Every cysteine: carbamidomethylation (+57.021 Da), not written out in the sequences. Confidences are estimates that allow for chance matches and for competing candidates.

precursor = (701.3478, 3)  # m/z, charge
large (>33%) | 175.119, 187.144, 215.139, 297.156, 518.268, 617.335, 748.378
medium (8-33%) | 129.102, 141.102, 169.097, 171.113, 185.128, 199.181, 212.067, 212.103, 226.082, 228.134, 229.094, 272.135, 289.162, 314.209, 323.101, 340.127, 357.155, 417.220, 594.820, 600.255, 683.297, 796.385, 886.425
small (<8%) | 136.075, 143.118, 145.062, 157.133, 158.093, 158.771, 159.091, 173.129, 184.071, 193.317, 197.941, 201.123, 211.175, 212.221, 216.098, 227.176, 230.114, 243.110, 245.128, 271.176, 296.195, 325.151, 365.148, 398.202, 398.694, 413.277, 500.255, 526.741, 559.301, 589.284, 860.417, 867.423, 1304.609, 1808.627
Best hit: PAQTSDTLALNNQMVTQNR
P(correct): 0.99
Theoretical neutral mass: 2101.0222 Da | Bonds covered: 9 of 18 | Source protein: DNA repair protein RAD52 homolog (RAD52, P43351) | Residues: 351-369 | Precursor neutral mass: 2101.022 Da | Peptide ends: one end was not made by the enzyme | Order not shown by the fragments: P1-A2, S5-Q13
Matched peaks: 175.119 = y1+, 289.162 = y2+, 417.220 = y3+, 518.268 = y4+, 617.335 = y5+, 748.378 = y6+, 169.097 = b2+, 297.156 = b3+, 398.202 = b4+, 158.093 = y1-NH3+, 272.135 = y2-NH3+, 500.255 = y4-H2O+, 683.297 = b7-H2O+, 796.385 = b8-H2O+, 867.423 = b9-H2O+, 141.102 = a2+, 157.133 = int. LA-CO, 173.129 = int. VT-CO, 185.128 = int. LA, 187.144 = int. TL-CO, 201.123 = int. VT, 212.103 = int. QT-H2O, 215.139 = int. TL, 228.134 = int. LN, 229.094 = int. NN, 230.114 = int. QT, 243.110 = int. NQ, 357.155 = int. NNQ

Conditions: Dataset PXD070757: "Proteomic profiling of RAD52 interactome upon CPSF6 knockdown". Sample species: Homo sapiens. Sample details: strain: HEK293T; material: cells; treatment: RAD52-FLAG bait; extract: anti-FLAG immunoprecipitation. For digestion, trypsin was used. Which instrument and fragmentation? Q Exactive and HCD.